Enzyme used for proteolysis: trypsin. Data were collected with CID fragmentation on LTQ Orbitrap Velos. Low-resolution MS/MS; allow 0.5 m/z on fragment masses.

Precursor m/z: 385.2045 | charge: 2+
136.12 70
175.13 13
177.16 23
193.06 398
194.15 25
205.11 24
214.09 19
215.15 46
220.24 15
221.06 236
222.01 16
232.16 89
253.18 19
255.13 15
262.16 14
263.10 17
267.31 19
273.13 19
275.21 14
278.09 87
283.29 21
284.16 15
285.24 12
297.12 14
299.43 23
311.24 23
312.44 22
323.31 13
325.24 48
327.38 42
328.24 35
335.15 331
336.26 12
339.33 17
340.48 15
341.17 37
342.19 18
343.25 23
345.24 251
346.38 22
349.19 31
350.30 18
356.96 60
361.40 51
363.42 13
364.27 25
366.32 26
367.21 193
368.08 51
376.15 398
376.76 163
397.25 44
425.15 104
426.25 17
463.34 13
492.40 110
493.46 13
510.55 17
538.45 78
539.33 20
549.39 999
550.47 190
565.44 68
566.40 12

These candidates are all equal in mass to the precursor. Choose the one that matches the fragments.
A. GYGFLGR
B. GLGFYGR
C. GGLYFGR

A (GYGFLGR).

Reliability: 99%
Fragment ions:
136.12  imm. Y
193.06  a2
215.15  y2-NH3
221.06  b2
232.16  y2
278.09  b3
345.24  y3
376.15  precursor-H2O^2
425.15  b4
426.25  b4 13C
492.40  y4
493.46  y4 13C
549.39  y5
550.47  y5 13C